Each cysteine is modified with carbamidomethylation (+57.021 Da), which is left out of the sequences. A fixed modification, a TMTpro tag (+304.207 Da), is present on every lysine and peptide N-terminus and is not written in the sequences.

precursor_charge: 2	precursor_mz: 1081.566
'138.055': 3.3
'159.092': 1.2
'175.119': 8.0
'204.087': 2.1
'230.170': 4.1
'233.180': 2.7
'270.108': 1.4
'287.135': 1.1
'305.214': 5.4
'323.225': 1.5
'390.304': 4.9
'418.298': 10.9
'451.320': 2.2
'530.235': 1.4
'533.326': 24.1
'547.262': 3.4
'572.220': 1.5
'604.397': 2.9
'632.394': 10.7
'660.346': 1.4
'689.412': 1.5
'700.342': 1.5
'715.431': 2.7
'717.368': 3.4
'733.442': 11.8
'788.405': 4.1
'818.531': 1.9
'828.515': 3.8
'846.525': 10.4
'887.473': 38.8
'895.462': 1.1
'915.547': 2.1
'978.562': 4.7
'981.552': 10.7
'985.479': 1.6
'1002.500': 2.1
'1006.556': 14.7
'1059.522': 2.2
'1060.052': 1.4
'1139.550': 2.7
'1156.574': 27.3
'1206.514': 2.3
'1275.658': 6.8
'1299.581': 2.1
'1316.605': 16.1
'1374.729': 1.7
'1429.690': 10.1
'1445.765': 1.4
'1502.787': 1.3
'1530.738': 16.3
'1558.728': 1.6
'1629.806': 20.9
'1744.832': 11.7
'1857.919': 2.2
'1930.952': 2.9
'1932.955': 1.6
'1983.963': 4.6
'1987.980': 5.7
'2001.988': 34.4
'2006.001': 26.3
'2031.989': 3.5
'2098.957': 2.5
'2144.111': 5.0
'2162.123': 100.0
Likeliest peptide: LDVTLCPGDVAGIGWER (confidence 0.99)
Modified residues: only the fixed ones
Calculated monoisotopic mass: 2161.1162 Da
Matched intensity: 76%
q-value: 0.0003
Measured neutral mass: 2161.117 Da
Order not fixed by the main ion series: G14-E16
Fragment annotation: immonium W at 159.092 | y1 at 175.119 | internal PGD at 270.108 | y2-NH3 at 287.135 | whole tag at 305.214 | a1 at 390.304 | b1 at 418.298 | y4-NH3 at 530.235 | b2 at 533.326 | y4 at 547.262 | a3 at 604.397 | b3 at 632.394 | y5 at 660.346 | y6-NH3 at 700.342 | b4-H2O at 715.431 | y6 at 717.368 | b4 at 733.442 | y7 at 788.405 | a5 at 818.531 | b5-H2O at 828.515 | b5 at 846.525 | y8 at 887.473 | a6 at 978.562 | y9-NH3 at 985.479 | y9 at 1002.500 | b6 at 1006.556 | y10 at 1059.522 | y11-NH3 at 1139.550 | y11 at 1156.574 | b9 at 1275.658 | y12-NH3 at 1299.581 | y12 at 1316.605 | b10 at 1374.729 | y13 at 1429.690 | b11 at 1445.765 | b12 at 1502.787 | y14 at 1530.738 | y15 at 1629.806 | y16 at 1744.832 | precursor at 2162.123

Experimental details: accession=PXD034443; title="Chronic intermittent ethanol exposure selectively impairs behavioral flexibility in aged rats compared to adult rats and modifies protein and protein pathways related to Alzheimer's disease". The sample originates from Rattus norvegicus. Sample details: material: hippocampus; time: aged (70 weeks old at start); tmt mix: ethanol gavage and water gavage rats; fraction: 2. Digestion: trypsin. Instrument of acquisition: Q Exactive HF.